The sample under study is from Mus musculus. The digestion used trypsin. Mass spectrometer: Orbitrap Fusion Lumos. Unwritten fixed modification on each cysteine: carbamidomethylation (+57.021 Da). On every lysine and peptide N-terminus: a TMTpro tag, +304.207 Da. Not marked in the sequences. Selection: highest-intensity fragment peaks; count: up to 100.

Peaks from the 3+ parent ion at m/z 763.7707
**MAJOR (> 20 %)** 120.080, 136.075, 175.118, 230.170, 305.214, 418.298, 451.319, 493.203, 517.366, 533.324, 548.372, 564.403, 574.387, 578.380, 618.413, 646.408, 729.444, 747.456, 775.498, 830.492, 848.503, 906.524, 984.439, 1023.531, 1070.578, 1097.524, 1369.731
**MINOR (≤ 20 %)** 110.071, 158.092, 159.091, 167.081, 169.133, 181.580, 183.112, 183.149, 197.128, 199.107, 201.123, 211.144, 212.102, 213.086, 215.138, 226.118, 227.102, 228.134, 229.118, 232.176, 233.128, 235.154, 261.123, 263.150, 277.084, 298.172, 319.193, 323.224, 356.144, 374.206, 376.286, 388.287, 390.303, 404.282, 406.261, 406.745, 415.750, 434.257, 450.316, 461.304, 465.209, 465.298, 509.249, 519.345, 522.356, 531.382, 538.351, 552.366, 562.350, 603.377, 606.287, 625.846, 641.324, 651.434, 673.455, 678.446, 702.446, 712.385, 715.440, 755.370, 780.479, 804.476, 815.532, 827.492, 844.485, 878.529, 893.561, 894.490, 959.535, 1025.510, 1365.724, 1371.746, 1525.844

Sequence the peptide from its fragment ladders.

From precursor m/z 763.7707 and charge 3+, the neutral mass comes to 2288.290 Da.

The y series goes from the C-terminus, and its starting value is water plus a proton (19.018):
y1 451.319: +432.301 = K(+304.21)
y2 538.351: +87.032 = S
y3 651.434: +113.083 = L/I
y4 780.479: +129.045 = E
y5 893.561: +113.082 = L/I
From the end of the y ladder to the whole peptide (MH+): 1395.74 = a stretch that the mass alone does not identify

b series, N-terminal end first, starting from the mass of a proton (1.007):
b1 406.261: +405.254 = T with the terminal +304.21
b2 519.345: +113.084 = L/I
b3 618.413: +99.068 = V
b4 747.456: +129.043 = E
b5 894.490: +147.034 = M(+15.99)
b6 1023.531: +129.041 = E

From b 1023.531, y 893.561 and the neutral mass: 373.21 = a stretch that the mass alone does not identify

What the steps support is TLVEM[Oxidation]E[373.21]LELSK; they leave the rest open. Read L as L or I.

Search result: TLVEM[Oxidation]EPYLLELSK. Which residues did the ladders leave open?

The gap of 373.21 is PYL, calculated 373.200.
Its calculated mass is 2288.283 Da, and the precursor gives 2288.290.

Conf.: confident
Ion assignments: 136.075 is immonium Y, 305.214 is cleaved tag, 406.261 is b1, 451.319 is y1, 519.345 is b2, 538.351 is y2, 618.413 is b3, 651.434 is y3, 729.444 is b4-H2O, 747.456 is b4, 780.479 is y4, 830.492 is b5-CH4SO, 893.561 is y5, 894.490 is b5, 959.535 is b6-CH4SO, 1023.531 is b6